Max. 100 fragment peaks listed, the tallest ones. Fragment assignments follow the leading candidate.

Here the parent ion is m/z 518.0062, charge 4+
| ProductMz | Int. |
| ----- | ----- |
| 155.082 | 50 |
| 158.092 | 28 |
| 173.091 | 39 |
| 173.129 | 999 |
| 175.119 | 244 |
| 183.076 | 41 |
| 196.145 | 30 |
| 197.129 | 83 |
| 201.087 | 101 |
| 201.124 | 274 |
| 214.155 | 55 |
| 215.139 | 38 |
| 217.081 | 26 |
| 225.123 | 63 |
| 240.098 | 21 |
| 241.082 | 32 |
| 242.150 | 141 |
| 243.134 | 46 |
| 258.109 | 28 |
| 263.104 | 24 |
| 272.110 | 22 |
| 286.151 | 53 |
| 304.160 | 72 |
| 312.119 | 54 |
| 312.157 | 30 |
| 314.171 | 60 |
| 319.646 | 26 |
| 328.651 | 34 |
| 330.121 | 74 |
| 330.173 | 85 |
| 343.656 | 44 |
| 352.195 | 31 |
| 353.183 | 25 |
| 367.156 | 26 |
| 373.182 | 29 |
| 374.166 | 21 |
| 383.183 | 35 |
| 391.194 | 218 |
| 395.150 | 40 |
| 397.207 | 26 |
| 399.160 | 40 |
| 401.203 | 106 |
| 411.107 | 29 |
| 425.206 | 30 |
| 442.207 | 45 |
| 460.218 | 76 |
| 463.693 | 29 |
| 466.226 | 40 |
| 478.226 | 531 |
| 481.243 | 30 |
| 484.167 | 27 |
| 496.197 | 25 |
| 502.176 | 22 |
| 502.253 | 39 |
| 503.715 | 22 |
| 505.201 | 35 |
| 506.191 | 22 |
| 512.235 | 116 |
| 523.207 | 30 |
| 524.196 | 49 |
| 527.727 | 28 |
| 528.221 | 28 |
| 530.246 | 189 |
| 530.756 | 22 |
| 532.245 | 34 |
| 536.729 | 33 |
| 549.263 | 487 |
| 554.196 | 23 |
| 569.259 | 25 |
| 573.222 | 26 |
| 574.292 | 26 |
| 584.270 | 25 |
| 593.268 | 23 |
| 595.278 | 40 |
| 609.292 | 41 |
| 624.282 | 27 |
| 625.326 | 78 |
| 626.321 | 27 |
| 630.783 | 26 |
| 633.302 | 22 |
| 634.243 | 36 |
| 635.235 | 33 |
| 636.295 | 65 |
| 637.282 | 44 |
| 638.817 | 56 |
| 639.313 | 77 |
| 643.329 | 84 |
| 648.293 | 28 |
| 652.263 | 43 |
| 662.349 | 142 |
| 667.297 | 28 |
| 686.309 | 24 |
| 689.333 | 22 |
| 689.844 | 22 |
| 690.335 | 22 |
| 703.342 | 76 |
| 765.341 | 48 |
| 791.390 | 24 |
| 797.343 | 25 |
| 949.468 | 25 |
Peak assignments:
175.12  y1 +R
304.16  y2 +E
391.19  y3 +S
478.23  y4 +S
549.26  y5 +A
662.35  y6 +L
536.73  y9++ +QEE[Cation:Al]
593.27  y10++ +L
201.12  b2 +SL
401.20  b4 +EA
530.25  b5 +E
643.33  b6 +I
158.09  y1-NH3
286.15  y2-H2O
373.18  y3-H2O
374.17  y3-NH3
460.22  y4-H2O
797.34  y7-H2O
463.69  y8-H2O++
527.73  y9-H2O++
584.27  y10-H2O++
648.29  y11-H2O++
312.16  b3-H2O
512.24  b5-H2O
625.33  b6-H2O
173.13  a2
502.25  a5
690.34  parent+++
173.09  int EA-CO
183.08  int EA-H2O
201.09  int EA
214.16  int LQ-CO
215.14  int LE-CO
217.08  int SE
225.12  int LE-H2O
240.10  int QE-H2O
242.15  int LQ
243.13  int LE
258.11  int QE
314.17  int LEA
411.11  int QEE[Cation:Al]
524.20  int LQEE[Cation:Al]
Leading candidate: SLEAEILQLQEELASSER plus an aluminium ion in place of three protons (+23.958 Da), site not determined (90%)
From protein: Myosin-10 (MYH10, P35580) | Location: 1684-1701 | Species: Homo sapiens

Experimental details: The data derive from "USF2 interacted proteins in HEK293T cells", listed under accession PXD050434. The sample is from Homo sapiens. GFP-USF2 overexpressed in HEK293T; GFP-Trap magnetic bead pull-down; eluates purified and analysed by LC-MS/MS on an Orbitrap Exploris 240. Sample details: strain: HEK293T; material: cells; genotype: overexpression of GFP-USF2; treatment: GFP-Trap pull-down (bait GFP-USF2); extract: GFP-Trap eluate. Digested with trypsin. The measurements used Orbitrap Exploris 240 as the mass spectrometer and HCD for fragmentation.